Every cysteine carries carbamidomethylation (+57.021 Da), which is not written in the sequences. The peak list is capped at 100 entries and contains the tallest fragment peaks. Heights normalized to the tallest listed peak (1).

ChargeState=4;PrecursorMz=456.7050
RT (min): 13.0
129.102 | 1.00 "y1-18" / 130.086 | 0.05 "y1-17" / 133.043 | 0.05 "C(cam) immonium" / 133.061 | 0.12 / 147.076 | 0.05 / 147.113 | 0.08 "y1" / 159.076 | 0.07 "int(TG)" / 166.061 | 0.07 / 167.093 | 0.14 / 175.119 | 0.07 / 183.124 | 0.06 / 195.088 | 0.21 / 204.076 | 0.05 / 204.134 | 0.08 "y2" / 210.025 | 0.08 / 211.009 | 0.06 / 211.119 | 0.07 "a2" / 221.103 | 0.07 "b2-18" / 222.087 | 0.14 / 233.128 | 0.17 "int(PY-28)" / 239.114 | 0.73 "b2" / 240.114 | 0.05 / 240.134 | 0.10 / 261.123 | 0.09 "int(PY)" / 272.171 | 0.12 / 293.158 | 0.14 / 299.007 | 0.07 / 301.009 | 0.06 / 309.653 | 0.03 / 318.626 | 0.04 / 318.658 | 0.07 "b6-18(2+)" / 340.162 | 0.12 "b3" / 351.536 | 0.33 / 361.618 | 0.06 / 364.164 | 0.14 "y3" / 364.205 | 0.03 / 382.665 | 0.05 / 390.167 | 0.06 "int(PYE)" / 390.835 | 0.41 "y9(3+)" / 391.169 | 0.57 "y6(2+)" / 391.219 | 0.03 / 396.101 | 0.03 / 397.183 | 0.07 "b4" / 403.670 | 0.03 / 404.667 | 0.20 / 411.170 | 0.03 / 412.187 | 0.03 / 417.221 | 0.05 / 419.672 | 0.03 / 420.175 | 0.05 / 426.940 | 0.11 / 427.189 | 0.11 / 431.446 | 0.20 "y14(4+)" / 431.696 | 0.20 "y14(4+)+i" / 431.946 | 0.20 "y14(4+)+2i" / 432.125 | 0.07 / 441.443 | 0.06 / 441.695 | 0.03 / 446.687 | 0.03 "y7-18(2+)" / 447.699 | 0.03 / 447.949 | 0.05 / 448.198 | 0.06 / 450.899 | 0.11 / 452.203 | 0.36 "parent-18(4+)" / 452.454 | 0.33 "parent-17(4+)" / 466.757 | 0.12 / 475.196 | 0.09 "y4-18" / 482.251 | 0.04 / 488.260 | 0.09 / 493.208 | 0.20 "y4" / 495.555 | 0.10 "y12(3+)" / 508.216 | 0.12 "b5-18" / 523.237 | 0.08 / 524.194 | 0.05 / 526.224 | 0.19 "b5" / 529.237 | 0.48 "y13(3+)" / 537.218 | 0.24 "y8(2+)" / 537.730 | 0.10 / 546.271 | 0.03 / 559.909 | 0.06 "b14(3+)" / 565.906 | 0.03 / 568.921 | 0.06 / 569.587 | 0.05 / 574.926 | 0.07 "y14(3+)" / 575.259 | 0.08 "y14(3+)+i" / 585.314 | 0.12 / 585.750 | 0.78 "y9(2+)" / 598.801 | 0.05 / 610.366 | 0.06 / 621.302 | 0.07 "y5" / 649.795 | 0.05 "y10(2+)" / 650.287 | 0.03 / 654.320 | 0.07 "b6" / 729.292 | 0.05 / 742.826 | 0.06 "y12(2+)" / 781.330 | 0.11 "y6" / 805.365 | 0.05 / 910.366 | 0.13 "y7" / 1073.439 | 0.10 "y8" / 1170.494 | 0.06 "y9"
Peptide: THTGEKPYECKECGK
Confidence in the match: 99%
Molecular formula: C75H118N22O27S2; Theoretical neutral mass: 1822.7978 Da; Precursor error: -3.8 ppm; Explained intensity: 66%; Backbone bonds with an ion: 14 of 14; Neutral mass: 1822.791 Da

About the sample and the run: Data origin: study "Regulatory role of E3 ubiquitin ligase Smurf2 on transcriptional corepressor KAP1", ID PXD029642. organism=Homo sapiens. Sample details: strain: HEK293T; material: cells; genotype: FLAG-KAP1 overexpression. Proteolysis: trypsin. The instrument was Q Exactive, and the fragmentation method was HCD.